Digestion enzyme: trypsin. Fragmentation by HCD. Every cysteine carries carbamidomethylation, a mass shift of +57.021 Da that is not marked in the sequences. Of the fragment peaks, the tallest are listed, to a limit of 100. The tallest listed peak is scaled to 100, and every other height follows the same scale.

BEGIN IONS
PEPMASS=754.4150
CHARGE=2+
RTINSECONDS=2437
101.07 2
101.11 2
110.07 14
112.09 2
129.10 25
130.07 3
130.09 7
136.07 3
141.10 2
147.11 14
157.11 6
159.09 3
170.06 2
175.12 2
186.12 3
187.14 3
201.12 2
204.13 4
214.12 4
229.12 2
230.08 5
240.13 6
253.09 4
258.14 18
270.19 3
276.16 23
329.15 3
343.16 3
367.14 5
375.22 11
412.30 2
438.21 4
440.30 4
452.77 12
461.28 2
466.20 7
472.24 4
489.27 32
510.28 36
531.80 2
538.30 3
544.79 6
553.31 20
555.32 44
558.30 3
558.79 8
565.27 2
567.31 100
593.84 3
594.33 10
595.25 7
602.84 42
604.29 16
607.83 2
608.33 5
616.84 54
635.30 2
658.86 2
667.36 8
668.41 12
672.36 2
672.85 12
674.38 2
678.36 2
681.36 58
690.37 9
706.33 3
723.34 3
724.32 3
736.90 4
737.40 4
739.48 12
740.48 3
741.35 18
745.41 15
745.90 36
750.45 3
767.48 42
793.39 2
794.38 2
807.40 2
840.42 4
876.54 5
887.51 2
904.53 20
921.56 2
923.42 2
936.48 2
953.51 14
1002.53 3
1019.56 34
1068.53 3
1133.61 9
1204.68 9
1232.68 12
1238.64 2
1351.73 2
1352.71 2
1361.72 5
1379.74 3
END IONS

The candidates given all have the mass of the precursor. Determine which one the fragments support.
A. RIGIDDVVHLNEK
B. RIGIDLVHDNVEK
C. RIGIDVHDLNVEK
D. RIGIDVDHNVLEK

B

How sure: 99%
Labelled peaks:
y1	147.11
y2	276.16
y3	375.22
y4	489.27
y5	604.29
y6	741.35
y7	840.42
y8	953.51
y9	1068.53
y11	1238.64
y12	1351.73
b2	270.19
b4	440.30
b5	555.32
b6	668.41
b7	767.48
b8	904.53
b8²⁺	452.77
b9	1019.56
b9²⁺	510.28
b10	1133.61
b10²⁺	567.31
b11	1232.68
b11²⁺	616.84
b12	1361.72
b12²⁺	681.36
y1-H2O	129.10
y1-NH3	130.09
y2-H2O	258.14
y4-NH3	472.24
y6-H2O	723.34
y6-NH3	724.32
y8-NH3	936.48
y12-H2O²⁺	667.36
b5-NH3	538.30
b7-NH3	750.45
b8-NH3	887.51
b9-NH3	1002.53
b10-H2O²⁺	558.30
b10-NH3²⁺	558.79
b11-H2O²⁺	607.83
b11-NH3²⁺	608.33
b12-H2O²⁺	672.36
b12-NH3²⁺	672.85
a4	412.30
a7	739.48
a8	876.54
a11	1204.68
precursor-H2O²⁺	745.41
precursor-NH3²⁺	745.90
internal NV-CO	186.12
internal ID-CO	201.12
internal NV	214.12
internal ID	229.12
internal DN	230.08
internal HD	253.09
internal DNV	329.15
internal NVE	343.16
internal HDN	367.14
internal VHDN	466.20
immonium K	101.11
immonium H	110.07
immonium R-NH3	112.09